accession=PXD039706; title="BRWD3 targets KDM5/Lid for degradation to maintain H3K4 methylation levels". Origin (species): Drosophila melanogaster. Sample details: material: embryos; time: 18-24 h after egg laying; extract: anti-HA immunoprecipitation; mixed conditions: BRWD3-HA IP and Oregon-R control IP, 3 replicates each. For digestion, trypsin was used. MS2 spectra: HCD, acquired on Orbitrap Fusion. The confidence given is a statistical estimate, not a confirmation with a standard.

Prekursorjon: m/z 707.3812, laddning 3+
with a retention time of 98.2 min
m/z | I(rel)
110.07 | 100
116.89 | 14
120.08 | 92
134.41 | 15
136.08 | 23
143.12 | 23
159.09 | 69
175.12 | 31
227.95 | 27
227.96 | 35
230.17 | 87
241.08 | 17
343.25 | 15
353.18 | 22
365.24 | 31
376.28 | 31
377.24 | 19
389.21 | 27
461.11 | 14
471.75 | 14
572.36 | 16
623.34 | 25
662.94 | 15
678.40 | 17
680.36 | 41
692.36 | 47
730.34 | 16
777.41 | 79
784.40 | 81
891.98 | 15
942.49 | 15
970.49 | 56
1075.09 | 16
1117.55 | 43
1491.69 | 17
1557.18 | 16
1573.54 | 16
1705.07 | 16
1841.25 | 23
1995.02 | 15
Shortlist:
1. (tmt)-LYYDWFLIPGSC(cam)K(tmt)	secure, 99%
PTMs: a TMT 6/10/11-plex tag on the N-terminus, carbamidomethylation on C12 and a TMT 6/10/11-plex tag on K13; Calculated mass: 2119.1218 Da; Mass error: -0.0 ppm; Matched intensity: 53%; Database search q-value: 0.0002; Protein's organism: Drosophila melanogaster; Observed mass: 2119.122 Da; Order not shown by the fragments: Y2-D4, S11-C12
Peak assignments:
120.08	Imm-F
136.08	Imm-Y
159.09	Imm-W
230.17	cleaved tag
343.25	b1
376.28	y1
389.21	y5²⁺
623.34	y3
680.36	y4
777.41	y5
784.40	b4
942.49	a5
970.49	b5
1117.55	b6